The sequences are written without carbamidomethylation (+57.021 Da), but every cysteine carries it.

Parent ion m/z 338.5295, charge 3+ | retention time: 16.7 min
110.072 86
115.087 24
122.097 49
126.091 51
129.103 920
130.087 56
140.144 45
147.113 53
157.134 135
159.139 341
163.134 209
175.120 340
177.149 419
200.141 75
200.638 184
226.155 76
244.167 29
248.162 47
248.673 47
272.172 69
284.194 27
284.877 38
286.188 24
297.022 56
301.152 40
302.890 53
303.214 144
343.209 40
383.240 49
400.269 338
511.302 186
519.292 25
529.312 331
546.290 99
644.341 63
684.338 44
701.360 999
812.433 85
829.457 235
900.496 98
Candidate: LAKGDEPKR - very high, 99%
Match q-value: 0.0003 | Observed mass: 1012.567 Da | Order taken from the database: none
Annotation: a2 = 157.134 | y1 = 175.120 | AK internal = 200.141 | y3^2 = 200.638 | PK internal = 226.155 | y2-NH3 = 286.188 | KGD internal = 301.152 | y2 = 303.214 | y3-NH3 = 383.240 | y3 = 400.269 | y4-H2O = 511.302 | y4 = 529.312 | y5 = 644.341 | y6-NH3 = 684.338 | y6 = 701.360 | y7-NH3 = 812.433 | y7 = 829.457 | y8 = 900.496

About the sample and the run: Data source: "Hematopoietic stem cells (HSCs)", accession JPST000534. Sample source (organism): Mus musculus. Experimental condition: material: hematopoietic stem cells. Proteins were cut into peptides with trypsin. The experiment used Orbitrap Fusion Lumos as its mass spectrometer.